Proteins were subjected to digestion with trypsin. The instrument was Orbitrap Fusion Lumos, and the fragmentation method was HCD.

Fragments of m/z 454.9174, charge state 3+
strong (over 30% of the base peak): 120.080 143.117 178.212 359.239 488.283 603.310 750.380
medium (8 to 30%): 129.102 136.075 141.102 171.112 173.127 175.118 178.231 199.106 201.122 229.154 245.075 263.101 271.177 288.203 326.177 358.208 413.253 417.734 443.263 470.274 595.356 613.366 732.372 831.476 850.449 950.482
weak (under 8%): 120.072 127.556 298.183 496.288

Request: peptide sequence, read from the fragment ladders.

With a charge of 3+, the precursor at m/z 454.9174 amounts to 1361.730 Da as a neutral molecule.

y series, read from the C-terminus, starting from water plus a proton (19.018):
y1 175.118: +156.100 = R
y2 288.203: +113.085 = L/I
y3 359.239: +71.036 = A
y4 488.283: +129.044 = E
y5 603.310: +115.027 = D
y6 750.380: +147.070 = F
y8 950.482: +200.102 = a gap that may be L/I + S, or T + V (this step gives no order)
Last y ion to whole peptide (MH+): 412.26 = a gap (residues unknown)

With a proton (1.007) as the starting point, the b ladder from the N-terminus reads:
b2 171.112: +170.105 = a gap that may be A + V, or G + L/I (this step gives no order)
b? 413.253: +242.141 = a gap that may be E + L/I, or K + N (this step gives no order)
b? 613.366: +200.113 = a gap that may be L/I + S, or T + V (this step gives no order)

That gives {170.105}{242.141}{200.113}FDEALR; these steps do not settle the rest. I and L are not distinguished.

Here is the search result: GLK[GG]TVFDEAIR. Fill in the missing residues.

170.105: GL, 170.106 by calculation
242.141: K[GG], 242.138 by calculation
200.113: TV, 200.116 by calculation
Its calculated mass is 1361.730 Da, and the precursor gives 1361.730.

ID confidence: 99%
Annotated peaks: y1 at 175.118, y2 at 288.203, y3 at 359.239, y4 at 488.283, y5 at 603.310, y6 at 750.380, y8 at 950.482, b2 at 171.112, b3 at 413.253, b5 at 613.366, y2-NH3 at 271.177, y4-H2O at 470.274, y6-H2O at 732.372, b4-H2O at 496.288, b5-H2O at 595.356, b5-H2O²⁺ at 298.183, a2 at 143.117, internal-TV-CO at 173.127, internal-TV at 201.122, internal-DE at 245.075, internal-FD at 263.101, internal-K[GG]TV at 443.263, imm. F at 120.080